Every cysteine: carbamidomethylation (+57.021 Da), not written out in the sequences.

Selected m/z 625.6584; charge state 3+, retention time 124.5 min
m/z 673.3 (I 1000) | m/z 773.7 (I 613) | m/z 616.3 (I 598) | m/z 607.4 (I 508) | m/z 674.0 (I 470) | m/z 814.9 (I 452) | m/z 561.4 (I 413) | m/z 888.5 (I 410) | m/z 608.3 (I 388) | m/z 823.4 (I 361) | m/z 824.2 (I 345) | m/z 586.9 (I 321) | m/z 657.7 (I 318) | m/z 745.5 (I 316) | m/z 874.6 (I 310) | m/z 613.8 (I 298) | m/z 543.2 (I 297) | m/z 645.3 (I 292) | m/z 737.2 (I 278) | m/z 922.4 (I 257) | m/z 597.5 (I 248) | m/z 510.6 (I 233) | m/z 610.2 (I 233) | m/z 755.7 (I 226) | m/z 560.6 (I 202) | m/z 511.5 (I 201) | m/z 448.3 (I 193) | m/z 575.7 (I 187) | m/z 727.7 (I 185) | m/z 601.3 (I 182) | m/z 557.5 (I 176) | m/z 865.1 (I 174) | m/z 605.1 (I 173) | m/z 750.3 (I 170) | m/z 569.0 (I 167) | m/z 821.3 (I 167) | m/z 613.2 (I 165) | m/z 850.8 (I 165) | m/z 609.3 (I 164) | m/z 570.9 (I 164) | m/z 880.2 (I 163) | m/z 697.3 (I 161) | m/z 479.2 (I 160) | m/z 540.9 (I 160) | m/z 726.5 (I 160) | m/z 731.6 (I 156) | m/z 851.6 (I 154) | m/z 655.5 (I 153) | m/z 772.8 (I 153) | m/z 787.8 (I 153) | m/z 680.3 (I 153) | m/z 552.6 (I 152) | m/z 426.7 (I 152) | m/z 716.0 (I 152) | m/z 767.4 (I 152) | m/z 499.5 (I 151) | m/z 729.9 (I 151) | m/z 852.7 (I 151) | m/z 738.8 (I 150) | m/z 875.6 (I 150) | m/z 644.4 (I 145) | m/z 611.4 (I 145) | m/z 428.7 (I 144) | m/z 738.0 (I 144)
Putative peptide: VEISDESQIEALLTAEK
Certainty: low, 50%
Also possible: VEISDESQLEALLTAEK (low, 50%)
Leucine and isoleucine cannot be told apart here.
Precursor neutral mass: 1873.953 Da
Peak labels, assuming the first: y4 = 448.3 | y5 = 561.4 | y7 = 745.5 | y8 = 874.6 | y14^2 = 767.4 | b6 = 673.3 | b11^2 = 601.3 | b16^2 = 865.1 | b12^2 or y12-H2O^2 = 657.7 | y16^2 or b8 = 888.5 | y8 isotope = 875.6

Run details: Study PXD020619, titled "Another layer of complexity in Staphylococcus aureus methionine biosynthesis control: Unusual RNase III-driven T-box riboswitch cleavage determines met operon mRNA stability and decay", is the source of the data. Organism: Staphylococcus aureus subsp. aureus str. Newman. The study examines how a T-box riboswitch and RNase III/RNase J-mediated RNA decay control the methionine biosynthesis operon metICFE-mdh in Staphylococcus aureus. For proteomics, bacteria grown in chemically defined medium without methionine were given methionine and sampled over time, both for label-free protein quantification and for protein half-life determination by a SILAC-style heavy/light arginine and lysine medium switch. For digestion, trypsin was used. Frag. method: CID. Fragment masses are of low resolution, good to about 0.5 m/z.